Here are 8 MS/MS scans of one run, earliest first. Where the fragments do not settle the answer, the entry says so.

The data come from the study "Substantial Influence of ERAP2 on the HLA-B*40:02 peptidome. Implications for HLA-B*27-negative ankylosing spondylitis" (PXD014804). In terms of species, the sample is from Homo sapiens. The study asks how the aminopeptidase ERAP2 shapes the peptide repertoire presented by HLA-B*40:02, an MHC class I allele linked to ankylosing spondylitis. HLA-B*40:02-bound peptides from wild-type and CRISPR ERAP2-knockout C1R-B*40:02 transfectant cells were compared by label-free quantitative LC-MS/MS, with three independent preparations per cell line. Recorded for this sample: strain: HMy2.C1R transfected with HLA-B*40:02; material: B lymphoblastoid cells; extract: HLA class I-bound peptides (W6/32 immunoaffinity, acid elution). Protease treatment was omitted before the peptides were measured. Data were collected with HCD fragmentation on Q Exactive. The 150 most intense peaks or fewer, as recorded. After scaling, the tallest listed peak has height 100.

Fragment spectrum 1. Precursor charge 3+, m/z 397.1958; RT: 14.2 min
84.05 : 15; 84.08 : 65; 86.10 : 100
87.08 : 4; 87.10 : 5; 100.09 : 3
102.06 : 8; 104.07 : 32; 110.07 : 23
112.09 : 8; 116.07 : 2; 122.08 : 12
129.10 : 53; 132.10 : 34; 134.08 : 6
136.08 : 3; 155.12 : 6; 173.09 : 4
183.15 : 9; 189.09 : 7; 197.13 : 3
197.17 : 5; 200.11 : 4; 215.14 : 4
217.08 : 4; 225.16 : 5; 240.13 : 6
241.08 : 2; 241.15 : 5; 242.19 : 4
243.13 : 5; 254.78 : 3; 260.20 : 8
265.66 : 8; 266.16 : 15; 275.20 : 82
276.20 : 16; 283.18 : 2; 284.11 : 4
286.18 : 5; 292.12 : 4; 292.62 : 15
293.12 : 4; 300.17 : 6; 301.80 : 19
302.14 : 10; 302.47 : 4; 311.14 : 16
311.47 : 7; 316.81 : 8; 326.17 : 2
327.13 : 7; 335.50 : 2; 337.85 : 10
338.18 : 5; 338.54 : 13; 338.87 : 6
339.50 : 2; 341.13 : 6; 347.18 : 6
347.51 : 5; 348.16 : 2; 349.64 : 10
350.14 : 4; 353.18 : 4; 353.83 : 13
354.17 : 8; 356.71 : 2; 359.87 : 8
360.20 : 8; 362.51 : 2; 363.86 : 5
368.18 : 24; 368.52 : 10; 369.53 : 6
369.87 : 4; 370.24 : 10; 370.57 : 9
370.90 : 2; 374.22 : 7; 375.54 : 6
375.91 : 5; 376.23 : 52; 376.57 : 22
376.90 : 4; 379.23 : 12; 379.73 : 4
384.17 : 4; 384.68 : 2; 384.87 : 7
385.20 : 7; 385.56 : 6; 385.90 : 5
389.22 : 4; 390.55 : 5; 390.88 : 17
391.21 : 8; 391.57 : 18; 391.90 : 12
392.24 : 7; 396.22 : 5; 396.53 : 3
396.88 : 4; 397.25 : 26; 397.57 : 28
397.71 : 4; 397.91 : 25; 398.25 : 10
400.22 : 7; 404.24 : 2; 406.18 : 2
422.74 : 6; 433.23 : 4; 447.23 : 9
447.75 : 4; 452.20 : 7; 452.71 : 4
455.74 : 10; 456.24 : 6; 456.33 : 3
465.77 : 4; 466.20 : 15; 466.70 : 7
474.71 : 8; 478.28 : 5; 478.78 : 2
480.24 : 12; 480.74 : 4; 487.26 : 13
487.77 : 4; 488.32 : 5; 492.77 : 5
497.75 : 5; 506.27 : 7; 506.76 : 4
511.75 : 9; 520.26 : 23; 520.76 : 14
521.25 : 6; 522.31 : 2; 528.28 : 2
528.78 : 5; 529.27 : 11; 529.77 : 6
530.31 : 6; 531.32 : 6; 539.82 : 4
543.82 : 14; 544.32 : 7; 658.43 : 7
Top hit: unassigned

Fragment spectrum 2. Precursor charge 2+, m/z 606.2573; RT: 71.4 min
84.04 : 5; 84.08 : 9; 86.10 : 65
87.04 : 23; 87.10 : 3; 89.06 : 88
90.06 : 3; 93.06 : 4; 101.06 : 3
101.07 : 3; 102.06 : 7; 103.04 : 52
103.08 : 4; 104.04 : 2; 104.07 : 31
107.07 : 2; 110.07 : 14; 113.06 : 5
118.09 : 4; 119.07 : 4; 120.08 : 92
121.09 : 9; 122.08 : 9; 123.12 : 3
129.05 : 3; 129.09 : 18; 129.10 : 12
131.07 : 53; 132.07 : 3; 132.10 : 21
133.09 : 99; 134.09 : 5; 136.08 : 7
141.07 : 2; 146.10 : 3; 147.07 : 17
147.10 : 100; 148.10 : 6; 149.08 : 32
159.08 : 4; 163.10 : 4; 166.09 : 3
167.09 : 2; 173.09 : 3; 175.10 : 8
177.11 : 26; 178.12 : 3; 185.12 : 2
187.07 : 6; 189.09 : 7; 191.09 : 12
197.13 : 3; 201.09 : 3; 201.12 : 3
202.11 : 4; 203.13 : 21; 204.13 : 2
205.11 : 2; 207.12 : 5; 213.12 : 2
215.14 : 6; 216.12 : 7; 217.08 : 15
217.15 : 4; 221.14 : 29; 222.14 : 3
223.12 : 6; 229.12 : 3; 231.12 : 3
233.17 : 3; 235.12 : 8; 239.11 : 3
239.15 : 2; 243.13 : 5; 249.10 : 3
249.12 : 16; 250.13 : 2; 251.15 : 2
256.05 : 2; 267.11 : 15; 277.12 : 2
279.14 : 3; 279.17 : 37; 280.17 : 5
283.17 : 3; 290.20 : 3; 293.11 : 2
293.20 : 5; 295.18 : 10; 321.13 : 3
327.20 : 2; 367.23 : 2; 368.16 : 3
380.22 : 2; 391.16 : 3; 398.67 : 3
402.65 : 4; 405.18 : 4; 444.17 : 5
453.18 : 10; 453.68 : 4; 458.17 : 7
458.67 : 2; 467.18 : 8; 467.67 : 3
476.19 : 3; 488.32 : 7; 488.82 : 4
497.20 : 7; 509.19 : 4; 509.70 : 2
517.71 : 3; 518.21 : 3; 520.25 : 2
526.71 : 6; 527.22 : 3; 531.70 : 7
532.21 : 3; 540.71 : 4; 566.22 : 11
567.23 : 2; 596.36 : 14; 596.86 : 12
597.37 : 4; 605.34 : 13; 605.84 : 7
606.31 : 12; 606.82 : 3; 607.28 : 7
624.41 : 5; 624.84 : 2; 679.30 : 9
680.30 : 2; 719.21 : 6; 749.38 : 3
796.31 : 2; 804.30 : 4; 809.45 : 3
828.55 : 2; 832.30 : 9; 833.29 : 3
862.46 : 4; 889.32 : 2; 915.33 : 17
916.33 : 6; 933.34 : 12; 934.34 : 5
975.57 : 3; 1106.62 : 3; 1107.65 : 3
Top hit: none found

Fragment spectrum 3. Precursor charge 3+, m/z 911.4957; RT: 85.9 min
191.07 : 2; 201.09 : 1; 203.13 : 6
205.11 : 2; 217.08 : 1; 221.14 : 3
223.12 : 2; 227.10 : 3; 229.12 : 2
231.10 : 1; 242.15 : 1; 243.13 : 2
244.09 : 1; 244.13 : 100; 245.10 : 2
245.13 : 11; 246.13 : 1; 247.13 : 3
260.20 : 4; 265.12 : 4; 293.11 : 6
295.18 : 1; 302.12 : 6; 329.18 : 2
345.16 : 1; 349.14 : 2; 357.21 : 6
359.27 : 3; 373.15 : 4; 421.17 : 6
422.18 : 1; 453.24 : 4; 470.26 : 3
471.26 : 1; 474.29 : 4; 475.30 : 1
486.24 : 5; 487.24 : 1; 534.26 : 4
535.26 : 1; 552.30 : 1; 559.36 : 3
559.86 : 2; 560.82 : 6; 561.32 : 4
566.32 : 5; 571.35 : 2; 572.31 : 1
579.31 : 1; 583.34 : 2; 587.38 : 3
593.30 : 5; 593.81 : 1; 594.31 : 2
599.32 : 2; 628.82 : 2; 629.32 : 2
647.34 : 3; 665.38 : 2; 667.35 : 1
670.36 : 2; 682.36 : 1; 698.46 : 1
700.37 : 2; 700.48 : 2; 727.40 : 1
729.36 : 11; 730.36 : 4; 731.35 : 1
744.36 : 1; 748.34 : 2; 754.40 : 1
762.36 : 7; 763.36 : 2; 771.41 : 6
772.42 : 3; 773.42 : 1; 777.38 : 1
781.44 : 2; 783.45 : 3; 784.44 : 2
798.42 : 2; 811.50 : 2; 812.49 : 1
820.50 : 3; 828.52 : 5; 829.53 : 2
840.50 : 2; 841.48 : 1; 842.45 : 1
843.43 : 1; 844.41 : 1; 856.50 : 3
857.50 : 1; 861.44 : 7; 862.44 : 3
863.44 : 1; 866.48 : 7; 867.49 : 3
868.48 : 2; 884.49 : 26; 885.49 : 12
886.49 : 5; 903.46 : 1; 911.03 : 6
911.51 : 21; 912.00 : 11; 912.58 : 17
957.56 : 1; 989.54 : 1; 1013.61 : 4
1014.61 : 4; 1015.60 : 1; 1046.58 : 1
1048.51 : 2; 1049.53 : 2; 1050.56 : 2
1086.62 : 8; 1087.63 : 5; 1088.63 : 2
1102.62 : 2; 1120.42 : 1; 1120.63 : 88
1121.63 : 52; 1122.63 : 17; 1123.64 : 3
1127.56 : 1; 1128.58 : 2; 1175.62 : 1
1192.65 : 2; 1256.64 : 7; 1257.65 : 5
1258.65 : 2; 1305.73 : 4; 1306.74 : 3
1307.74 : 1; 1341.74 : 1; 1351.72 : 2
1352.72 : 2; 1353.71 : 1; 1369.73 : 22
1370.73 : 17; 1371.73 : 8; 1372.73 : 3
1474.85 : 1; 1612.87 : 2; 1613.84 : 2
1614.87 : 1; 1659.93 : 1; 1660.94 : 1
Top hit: unassigned

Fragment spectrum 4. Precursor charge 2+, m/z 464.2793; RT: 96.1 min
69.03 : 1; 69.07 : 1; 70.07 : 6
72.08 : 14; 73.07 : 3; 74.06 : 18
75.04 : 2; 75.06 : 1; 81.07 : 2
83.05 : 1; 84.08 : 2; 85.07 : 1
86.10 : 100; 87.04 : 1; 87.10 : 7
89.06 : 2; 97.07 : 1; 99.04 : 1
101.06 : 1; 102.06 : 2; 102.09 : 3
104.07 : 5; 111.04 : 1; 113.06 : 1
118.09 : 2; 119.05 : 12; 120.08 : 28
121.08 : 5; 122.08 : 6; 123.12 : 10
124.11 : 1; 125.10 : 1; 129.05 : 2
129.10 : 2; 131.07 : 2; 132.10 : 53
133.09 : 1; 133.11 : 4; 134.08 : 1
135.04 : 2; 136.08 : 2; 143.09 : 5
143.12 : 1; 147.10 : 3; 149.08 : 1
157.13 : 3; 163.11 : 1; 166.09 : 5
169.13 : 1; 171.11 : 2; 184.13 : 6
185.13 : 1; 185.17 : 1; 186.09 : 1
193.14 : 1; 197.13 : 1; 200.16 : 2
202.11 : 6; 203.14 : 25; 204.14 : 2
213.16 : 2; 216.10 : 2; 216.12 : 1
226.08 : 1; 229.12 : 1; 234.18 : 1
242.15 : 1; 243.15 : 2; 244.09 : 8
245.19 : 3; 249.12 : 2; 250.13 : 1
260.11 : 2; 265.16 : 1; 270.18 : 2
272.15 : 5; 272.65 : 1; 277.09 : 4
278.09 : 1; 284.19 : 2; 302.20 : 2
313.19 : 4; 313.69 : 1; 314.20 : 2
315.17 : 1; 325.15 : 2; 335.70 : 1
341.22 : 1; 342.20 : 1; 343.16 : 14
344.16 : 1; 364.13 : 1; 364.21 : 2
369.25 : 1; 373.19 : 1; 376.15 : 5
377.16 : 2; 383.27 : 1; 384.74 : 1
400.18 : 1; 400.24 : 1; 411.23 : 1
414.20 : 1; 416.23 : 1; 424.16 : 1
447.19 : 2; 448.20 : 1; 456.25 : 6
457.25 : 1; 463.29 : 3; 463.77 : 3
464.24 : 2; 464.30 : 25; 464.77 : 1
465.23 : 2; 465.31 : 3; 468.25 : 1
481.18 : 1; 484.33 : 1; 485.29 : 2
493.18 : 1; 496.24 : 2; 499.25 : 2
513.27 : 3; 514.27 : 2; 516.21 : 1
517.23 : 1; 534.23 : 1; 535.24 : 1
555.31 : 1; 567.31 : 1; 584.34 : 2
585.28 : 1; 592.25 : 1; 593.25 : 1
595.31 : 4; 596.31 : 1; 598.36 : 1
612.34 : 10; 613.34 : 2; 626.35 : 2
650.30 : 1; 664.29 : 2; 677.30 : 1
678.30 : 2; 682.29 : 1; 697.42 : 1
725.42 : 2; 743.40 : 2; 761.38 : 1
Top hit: NEVIVGIAL
Estimated confidence: very strong, 98%
Mods: none | Chemical formula: C42H74N10O13
Fragment matches: 72.08 is imm(V), 86.10 is imm(L/I), 87.10 is imm(L/I) iso1, 102.06 is imm(E), 132.10 is y1, 133.11 is y1 iso1, 143.12 is internal GI-CO, 171.11 is internal GI, 185.13 is y2-H2O, 185.17 is internal VI-CO, 203.14 is y2, 204.14 is y2 iso1, 213.16 is internal VI, 216.10 is a2, 226.08 is b2-H2O, 229.12 is internal EV, 242.15 is internal GIA, 244.09 is b2, 270.18 is internal IVG, 315.17 is a3, 325.15 is b3-H2O, 341.22 is internal VGIA, 342.20 is internal EVI, 343.16 is b3, 344.16 is b3 iso1, 369.25 is internal VIVG, 383.27 is internal IVGI, 456.25 is b4, 457.25 is b4 iso1, 555.31 is b5, 584.34 is a6, 595.31 is b6-NH3, 596.31 is b6-NH3 iso1, 612.34 is b6, 613.34 is b6 iso1, 725.42 is b7

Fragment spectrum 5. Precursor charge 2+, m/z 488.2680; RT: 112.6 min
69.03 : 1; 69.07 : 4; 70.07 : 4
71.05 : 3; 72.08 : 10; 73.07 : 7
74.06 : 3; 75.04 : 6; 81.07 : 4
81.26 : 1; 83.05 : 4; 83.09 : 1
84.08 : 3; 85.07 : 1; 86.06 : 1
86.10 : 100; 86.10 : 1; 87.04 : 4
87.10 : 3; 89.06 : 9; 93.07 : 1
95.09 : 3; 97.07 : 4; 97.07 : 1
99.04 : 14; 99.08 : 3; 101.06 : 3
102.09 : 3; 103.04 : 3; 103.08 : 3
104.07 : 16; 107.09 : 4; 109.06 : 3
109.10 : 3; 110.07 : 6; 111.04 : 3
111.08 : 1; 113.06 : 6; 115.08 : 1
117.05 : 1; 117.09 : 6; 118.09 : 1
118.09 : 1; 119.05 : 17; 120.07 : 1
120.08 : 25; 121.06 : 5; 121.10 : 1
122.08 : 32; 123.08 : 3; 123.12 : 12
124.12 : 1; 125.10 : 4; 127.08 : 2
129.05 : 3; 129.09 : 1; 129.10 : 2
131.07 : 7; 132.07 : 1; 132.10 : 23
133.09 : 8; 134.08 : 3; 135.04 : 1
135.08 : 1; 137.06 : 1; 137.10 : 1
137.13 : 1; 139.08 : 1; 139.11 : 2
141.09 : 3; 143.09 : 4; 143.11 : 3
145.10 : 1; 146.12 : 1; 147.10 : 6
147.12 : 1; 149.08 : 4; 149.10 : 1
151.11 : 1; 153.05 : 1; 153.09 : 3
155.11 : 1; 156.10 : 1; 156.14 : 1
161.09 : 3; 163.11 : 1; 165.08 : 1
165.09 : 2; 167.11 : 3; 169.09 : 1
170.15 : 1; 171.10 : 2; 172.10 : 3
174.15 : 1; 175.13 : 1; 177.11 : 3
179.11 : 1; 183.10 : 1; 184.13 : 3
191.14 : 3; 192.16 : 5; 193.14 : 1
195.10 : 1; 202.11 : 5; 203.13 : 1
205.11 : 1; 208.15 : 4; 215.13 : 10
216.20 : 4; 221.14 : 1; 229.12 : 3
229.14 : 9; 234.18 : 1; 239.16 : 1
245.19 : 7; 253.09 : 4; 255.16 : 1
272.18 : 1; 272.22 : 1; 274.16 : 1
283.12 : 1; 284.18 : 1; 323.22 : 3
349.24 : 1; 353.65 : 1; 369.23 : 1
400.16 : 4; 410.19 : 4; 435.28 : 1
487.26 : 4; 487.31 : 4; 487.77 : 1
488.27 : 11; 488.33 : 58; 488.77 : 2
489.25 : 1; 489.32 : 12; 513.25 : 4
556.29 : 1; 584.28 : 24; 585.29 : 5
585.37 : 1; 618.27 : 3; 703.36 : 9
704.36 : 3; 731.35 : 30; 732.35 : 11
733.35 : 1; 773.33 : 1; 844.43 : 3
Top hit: HDFLAFIL
Estimated confidence: strong, 90%
Mods: none | Chemical formula: C49H70N10O11
Fragment matches: 86.10 is imm(L/I), 87.10 is imm(L/I) iso1, 110.07 is imm(H), 120.08 is imm(F), 132.10 is y1, 245.19 is y2, 253.09 is b2, 400.16 is b3, 488.27 is parent 2+, 488.77 is parent 2+ iso1, 513.25 is b4, 556.29 is a5, 584.28 is b5, 585.29 is b5 iso1, 703.36 is a6, 704.36 is a6 iso1, 731.35 is b6, 732.35 is b6 iso1, 844.43 is b7

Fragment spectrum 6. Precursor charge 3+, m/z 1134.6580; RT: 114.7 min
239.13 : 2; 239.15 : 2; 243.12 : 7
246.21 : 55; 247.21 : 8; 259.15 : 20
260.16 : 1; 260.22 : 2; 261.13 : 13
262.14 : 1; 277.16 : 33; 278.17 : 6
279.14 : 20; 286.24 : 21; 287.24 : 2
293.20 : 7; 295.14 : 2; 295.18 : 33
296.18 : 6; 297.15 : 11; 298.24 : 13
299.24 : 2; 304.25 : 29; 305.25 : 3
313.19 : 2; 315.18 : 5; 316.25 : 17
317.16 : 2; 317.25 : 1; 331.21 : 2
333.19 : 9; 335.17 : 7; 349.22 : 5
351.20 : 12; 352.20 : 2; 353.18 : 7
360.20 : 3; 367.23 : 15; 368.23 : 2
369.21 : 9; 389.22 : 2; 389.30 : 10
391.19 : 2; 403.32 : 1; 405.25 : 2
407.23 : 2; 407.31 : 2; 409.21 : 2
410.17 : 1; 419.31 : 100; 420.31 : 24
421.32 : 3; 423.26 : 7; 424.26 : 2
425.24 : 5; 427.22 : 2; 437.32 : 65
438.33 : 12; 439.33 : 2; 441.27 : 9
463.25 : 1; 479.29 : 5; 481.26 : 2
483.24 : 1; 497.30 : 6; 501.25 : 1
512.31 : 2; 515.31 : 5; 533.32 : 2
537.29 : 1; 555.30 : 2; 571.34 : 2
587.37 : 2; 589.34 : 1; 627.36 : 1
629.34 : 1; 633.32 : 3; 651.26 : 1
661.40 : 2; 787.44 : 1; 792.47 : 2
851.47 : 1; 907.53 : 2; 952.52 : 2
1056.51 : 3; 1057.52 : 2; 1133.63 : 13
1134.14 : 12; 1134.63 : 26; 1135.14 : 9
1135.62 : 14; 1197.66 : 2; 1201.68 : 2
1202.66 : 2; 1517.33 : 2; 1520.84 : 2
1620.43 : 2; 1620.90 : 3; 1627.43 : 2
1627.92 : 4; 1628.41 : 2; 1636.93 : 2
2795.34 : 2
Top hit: unidentified

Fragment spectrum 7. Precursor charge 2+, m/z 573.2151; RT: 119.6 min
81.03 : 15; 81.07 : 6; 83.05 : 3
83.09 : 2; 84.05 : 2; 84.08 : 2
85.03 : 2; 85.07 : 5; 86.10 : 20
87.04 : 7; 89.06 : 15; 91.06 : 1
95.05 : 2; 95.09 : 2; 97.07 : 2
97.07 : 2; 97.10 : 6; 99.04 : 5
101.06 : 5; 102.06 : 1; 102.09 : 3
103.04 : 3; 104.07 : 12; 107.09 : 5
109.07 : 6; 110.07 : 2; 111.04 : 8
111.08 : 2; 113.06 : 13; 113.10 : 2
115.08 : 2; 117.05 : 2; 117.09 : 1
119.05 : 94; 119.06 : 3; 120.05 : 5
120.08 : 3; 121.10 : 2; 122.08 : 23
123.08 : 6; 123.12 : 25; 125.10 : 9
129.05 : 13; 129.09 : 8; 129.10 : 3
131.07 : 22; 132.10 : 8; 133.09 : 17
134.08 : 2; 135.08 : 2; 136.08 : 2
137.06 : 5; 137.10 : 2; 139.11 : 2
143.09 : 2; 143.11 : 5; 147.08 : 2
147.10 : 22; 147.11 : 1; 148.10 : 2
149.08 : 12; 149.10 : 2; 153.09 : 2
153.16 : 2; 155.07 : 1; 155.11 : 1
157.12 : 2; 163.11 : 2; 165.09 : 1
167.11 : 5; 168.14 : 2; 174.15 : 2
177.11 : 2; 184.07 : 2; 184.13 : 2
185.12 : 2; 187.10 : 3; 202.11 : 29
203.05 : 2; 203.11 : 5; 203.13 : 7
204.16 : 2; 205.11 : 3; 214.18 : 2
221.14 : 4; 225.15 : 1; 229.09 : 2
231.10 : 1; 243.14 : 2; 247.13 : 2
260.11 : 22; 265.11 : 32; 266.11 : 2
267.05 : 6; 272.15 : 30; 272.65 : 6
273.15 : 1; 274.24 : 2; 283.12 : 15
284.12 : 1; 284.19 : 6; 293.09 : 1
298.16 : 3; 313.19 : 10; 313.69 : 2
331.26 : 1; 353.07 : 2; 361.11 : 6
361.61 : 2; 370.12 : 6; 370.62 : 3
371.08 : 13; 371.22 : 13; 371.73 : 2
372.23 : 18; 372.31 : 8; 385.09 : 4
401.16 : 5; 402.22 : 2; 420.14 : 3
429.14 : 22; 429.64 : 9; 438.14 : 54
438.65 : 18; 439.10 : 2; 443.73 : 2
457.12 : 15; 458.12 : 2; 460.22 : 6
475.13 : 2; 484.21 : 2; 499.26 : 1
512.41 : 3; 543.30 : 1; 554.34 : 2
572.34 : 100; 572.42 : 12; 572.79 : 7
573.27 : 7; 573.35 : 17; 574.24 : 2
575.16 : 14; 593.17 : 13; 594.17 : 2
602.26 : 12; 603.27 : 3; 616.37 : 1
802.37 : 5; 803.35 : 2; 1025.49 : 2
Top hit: no confident match

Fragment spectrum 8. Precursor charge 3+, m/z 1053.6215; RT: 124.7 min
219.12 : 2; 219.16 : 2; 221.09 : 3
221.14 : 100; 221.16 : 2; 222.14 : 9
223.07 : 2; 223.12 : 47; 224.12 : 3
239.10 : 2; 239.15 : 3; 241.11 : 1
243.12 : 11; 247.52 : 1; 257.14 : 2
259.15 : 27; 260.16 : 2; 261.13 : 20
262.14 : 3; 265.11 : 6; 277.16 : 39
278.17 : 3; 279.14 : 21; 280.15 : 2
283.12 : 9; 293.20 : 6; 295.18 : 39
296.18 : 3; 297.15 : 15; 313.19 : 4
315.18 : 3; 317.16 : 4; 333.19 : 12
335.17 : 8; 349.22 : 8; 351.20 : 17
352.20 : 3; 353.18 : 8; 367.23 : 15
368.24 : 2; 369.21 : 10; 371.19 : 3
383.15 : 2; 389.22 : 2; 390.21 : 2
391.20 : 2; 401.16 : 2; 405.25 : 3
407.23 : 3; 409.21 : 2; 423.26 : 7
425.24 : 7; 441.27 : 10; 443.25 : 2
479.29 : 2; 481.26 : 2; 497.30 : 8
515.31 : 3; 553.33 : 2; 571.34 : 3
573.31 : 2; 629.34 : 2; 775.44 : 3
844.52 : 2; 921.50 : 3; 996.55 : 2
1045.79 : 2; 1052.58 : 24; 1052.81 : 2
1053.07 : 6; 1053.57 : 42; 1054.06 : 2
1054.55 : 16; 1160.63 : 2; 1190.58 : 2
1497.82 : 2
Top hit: unknown